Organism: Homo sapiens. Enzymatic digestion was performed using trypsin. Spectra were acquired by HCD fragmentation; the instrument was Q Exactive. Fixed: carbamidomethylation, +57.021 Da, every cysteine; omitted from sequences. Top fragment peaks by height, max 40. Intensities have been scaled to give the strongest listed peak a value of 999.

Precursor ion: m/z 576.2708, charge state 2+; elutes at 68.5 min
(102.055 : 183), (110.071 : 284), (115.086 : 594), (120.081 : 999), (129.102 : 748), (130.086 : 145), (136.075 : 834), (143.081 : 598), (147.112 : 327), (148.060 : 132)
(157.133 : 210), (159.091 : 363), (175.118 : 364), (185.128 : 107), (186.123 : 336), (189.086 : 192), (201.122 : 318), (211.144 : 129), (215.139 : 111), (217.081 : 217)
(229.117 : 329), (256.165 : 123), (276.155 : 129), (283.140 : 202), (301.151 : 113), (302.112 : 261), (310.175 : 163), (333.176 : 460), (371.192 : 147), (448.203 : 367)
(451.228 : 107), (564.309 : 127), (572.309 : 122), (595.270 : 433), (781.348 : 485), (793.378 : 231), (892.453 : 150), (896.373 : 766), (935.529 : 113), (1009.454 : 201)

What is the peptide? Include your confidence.
AAIDWFDGKE [very high]

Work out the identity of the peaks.
- E immonium, 102.055
- a2, 115.086
- F immonium, 120.081
- b2, 143.081
- y1, 148.060
- internal AI-CO, 157.133
- W immonium, 159.091
- internal AI, 185.128
- internal GK, 186.123
- internal ID-CO, 201.122
- internal ID, 229.117
- b3, 256.165
- y2, 276.155
- internal DGK, 301.151
- internal DW, 302.112
- y3, 333.176
- b4, 371.192
- y4, 448.203
- y5, 595.270
- y6, 781.348
- y7, 896.373
- y8, 1009.454

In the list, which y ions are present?
y1, y2, y3, y4, y5, y6, y7 and y8.

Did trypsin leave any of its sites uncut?
The chain stayed uncut after K9, which makes 1.

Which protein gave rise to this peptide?
RNA-binding protein FUS (FUS, P35637), residues 349 to 358; it is shared, with other genes numbering 1.

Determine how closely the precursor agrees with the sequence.
Against the calculated m/z of 576.2720, the error is -2.1 ppm.